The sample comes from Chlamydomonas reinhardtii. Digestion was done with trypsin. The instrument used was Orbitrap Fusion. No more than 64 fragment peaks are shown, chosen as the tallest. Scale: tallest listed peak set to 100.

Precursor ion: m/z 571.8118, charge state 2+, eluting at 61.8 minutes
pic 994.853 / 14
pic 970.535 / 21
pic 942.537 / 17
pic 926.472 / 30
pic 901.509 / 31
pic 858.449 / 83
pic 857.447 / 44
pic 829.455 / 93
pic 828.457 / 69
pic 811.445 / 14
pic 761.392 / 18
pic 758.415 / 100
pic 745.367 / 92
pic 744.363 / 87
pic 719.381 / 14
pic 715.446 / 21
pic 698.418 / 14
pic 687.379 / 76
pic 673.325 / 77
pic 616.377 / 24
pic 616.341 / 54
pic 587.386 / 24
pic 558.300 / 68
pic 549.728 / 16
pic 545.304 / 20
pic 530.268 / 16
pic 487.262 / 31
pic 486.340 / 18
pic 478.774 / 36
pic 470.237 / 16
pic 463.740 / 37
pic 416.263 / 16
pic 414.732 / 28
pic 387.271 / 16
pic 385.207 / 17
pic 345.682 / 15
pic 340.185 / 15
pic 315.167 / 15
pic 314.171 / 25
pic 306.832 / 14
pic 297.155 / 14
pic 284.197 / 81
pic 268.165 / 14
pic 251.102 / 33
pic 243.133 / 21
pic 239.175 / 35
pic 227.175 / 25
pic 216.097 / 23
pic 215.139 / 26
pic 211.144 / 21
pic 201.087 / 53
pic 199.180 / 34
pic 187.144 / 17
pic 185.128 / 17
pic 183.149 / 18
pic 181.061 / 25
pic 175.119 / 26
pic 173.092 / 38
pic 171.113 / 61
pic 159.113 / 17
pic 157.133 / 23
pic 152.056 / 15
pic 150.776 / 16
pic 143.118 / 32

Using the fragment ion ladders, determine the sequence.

Since the precursor at m/z 571.8118 has charge 2+, its neutral mass is 1141.609 Da.

The y ions, taken from the C-terminus, build up from water plus a proton (19.018):
y1 175.119: +156.101 = R
y3 416.263: +241.144 = tentatively L/I + Q, order unknown
y4 545.304: +129.041 = E
y5 616.341: +71.037 = A
y6 687.379: +71.038 = A
y7 758.415: +71.036 = A
y8 829.455: +71.040 = A
y9 942.537: +113.082 = L/I
Final y -> MH+: 200.08 = tentatively A + E, or C + P, order unknown

b series, reading in from the N-terminus, initial value a proton (1.007):
b2 201.087: +200.080 = tentatively A + E, or C + P, order unknown
b3 314.171: +113.084 = L/I
b4 385.207: +71.036 = A

What the steps support is <200.080>LAAAAE<241.144>R; they leave the rest open. Read L as L or I.

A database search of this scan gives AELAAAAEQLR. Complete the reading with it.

200.080 = AE (calculated 200.080)
241.144 = QL (calculated 241.143)
Peptide mass: 1141.609 Da (calculated).

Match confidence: near certain
Labelled peaks: y1 at 175.12, y3 at 416.26, y4 at 545.30, y5 at 616.34, y6 at 687.38, y7 at 758.42, y8 at 829.46, y9 at 942.54, b2 at 201.09, b3 at 314.17, b4 at 385.21, y8-H2O at 811.45, a2 at 173.09